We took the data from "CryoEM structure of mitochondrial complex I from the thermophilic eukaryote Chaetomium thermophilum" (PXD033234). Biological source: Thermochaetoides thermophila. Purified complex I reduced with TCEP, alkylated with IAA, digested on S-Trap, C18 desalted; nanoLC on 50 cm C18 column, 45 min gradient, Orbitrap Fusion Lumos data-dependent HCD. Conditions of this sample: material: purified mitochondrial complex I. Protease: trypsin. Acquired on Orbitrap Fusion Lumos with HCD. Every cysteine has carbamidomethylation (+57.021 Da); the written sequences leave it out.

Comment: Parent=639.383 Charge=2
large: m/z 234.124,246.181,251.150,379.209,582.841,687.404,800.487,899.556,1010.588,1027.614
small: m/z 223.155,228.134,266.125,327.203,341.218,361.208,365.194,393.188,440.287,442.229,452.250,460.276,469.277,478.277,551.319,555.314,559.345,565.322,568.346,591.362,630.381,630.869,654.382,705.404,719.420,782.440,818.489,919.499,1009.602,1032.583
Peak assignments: 223.155: a2; 228.134: int(QV); 246.181: y2; 251.150: b2; 266.125: int(HQ); 327.203: int(GAVV); 341.218: int(QVI); 361.208: y3; 365.194: int(HQV); 379.209: b3; 460.276: y4; 478.277: b4; 559.345: y5; 582.841: y11^2+; 591.362: b5; 630.381: y6; 630.869: prec-17^2+; 687.404: y7; 719.420: b7; 800.487: y8; 818.489: b8; 899.556: y9; 1009.602: y10-18; 1010.588: y10-17; 1027.614: y10; 1032.583: b10
First choice: IHQVIGAVVDVK
Probability: 99%
Alternative assignments: nothing close
Formula: C58H100N16O16 | Theoretical neutral mass: 1276.7503 Da | Matched intensity: 85% | Bond coverage: 10 of 11 | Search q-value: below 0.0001 | Protein match: ATP synthase subunit beta (CTHT_0006240, G0RYC9) | Species: Chaetomium thermophilum